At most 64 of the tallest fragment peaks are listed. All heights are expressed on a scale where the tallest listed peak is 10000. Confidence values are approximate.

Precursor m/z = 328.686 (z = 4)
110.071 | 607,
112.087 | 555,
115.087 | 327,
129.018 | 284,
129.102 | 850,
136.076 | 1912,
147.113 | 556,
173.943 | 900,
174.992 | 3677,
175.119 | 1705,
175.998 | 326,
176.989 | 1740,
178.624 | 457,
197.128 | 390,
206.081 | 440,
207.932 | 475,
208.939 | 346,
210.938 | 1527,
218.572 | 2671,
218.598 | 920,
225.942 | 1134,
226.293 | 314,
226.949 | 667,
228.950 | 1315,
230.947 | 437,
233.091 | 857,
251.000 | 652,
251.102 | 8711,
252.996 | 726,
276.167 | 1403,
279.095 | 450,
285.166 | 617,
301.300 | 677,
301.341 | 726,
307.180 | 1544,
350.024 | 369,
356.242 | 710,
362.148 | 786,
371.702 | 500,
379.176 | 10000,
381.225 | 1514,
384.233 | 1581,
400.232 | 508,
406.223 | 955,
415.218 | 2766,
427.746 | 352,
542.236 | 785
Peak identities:
- 175.119: y1 +R
- 400.232: y4 +PGA
- 307.180: y6^2 +GR
- 371.702: y7^2 +E
- 415.218: y8^2 +S
- 285.166: b3 +GRA
- 384.233: b4 +V
- 356.242: a4
- 112.087: imm R-NH3
Peptide call: GRAVVSEGRPGAR
Probability: 0.90
Also possible: none found
Modifications: none; Explained intensity: 17%; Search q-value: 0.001; Protein: Tau-tubulin kinase 1 (Ttbk1, Q6PCN3); Taxon: Mus musculus; Order taken from the database: G1-A3, G8-R9, P10-A12

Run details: The sample is from Mus musculus. Recorded for this sample: strain: C57BL/10J; extract: SDS lysate, MED FASP LysC and trypsin digest. Digestion of the proteins employed trypsin. Measured on Q Exactive HF (HCD).